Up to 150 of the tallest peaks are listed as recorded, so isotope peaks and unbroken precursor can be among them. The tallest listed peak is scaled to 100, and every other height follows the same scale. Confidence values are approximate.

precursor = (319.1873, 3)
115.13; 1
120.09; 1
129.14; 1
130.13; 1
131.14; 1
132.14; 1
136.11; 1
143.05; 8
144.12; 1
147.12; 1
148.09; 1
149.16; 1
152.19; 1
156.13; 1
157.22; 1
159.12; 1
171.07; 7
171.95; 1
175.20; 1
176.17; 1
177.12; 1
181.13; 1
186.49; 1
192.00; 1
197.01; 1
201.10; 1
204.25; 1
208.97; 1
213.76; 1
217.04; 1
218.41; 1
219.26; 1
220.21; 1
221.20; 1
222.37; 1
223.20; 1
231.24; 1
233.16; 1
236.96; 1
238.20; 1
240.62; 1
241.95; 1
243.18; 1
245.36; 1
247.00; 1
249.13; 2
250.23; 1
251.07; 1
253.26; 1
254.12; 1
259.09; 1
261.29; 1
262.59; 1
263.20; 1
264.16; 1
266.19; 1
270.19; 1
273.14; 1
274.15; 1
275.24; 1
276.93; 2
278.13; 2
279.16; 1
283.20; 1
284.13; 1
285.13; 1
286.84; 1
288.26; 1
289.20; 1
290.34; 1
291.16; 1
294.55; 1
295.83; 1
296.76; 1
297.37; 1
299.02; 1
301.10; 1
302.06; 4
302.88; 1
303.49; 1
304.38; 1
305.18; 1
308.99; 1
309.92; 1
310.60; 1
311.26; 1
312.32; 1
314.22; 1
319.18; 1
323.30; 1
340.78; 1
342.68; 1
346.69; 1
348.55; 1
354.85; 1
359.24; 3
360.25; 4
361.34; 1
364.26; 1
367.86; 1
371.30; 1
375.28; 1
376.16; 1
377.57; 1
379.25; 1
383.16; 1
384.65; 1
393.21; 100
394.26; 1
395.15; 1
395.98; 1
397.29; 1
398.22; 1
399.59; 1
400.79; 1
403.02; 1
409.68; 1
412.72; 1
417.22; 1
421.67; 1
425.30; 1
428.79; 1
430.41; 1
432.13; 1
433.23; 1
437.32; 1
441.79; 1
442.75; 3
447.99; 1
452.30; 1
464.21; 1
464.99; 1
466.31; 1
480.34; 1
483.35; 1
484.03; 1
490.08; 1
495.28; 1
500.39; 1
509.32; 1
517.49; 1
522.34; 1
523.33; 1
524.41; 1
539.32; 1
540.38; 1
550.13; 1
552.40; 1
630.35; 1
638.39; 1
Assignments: 393.21 [y6 2+], 442.75 [y7 2+], 171.07 [b2], 143.05 [a2]
Proposed peptide: AVFVNIRH [90%]
Modified residues: none
Calculated monoisotopic mass: 954.5399 Da
Explained intensity: 72%
Bonds covered: 2 of 7
From protein: Uncharacterized protein (NWMN_0947, A0A0H3K7Y9)
Protein's organism: Staphylococcus aureus
Observed mass: 954.540 Da
Order taken from the database: F3-H8

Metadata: This sample is of Staphylococcus aureus subsp. aureus str. Newman origin. Sample conditions: strain: Newman; material: cells; medium: chemically defined medium without methionine; treatment: methionine addition after methionine deprivation; dose: 10 mM methionine; time: 240 min after methionine addition; method: Orbitrap Elite, label-free. Proteolysis was carried out with trypsin. The fragments were produced by CID. Fragment tolerance: 0.5 m/z.